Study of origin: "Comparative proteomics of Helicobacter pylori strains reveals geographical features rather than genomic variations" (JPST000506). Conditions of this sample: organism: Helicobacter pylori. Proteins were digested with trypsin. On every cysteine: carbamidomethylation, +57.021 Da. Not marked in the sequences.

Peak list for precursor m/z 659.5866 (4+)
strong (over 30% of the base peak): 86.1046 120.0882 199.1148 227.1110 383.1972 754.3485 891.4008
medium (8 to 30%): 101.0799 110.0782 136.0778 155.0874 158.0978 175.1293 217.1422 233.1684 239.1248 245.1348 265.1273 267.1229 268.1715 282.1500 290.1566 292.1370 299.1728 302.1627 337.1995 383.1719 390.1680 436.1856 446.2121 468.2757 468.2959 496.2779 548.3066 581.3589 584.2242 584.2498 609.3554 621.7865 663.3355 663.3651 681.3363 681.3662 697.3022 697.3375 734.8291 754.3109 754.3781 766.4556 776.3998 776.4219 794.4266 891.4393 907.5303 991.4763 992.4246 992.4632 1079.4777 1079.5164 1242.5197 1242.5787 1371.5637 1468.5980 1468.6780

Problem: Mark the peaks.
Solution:
mz,ion
290.1566,y2
227.1110,y3++
584.2498,y4
697.3375,y5
754.3485,y6
891.4008,y7
446.2121,y7++
992.4632,y8
1079.4777,y9
1242.5787,y10
621.7865,y10++
1371.5637,y11
1468.6780,y12
734.8291,y12++
299.1728,b3
681.3662,b7
794.4266,b8
907.5303,b9
436.1856,y3-NH3
282.1500,b3-NH3
548.3066,b6-H2O
663.3355,b7-H2O
776.4219,b8-H2O
158.0978,a2
766.4556,a8
268.1715,int. GLP
383.1719,int. STHG
383.1972,int. PGLD
390.1680,int. PEY
496.2779,int. PGLDL
609.3554,int. PGLDLI
136.0778,immonium Y

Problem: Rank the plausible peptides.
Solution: QGLPGLDLIIFPEYSTHGIMYDR (very strong, 99%)

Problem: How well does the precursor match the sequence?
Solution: A theoretical m/z of 659.5861 puts the error at +0.8 ppm.

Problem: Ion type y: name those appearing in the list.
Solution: y2, y3, y4, y5, y6, y7, y8, y9, y10, y11 and y12.

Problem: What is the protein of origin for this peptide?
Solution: Aliphatic amidase (amiE, O25067, Helicobacter pylori), residues 47 to 69.